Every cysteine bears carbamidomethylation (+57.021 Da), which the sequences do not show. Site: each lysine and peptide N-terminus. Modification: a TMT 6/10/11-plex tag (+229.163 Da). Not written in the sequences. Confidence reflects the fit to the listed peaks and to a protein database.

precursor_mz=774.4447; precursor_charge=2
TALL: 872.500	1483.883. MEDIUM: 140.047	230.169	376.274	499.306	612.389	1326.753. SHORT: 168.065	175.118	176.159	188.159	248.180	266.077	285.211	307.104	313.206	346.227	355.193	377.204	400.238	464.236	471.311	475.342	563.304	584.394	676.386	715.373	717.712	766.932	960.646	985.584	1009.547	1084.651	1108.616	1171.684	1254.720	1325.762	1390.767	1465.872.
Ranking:
* M[Oxidation]SVLPGNEVK (99%)
Mods: oxidation on M1
Mass error: -3.0 ppm
Intensity explained: 43%
Cleavages seen: 6 of 9
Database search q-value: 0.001
Species: Nematostella vectensis
Order not shown by the fragments: P5-E8
Explained peaks: 376.274 y1+ | 475.342 y2+ | 872.500 y6+ | 985.584 y7+ | 1084.651 y8+ | 1171.684 y9+ | 377.204 b1+ | 464.236 b2+ | 563.304 b3+ | 676.386 b4+ | 400.238 b2-CH4SO+ | 499.306 b3-CH4SO+ | 612.389 b4-CH4SO+ | 1009.547 b8-CH4SO+ | 1108.616 b9-CH4SO+ | 230.169 intact tag

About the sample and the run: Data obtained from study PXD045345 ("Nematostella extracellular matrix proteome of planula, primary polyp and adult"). Origin (species): Nematostella vectensis. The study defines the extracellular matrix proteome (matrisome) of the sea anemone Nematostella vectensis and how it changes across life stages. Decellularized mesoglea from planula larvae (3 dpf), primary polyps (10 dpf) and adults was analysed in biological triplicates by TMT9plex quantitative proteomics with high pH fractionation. The sample: material: decellularized mesoglea (extracellular matrix). The proteins underwent trypsin digestion. Note that the instrument was Q Exactive.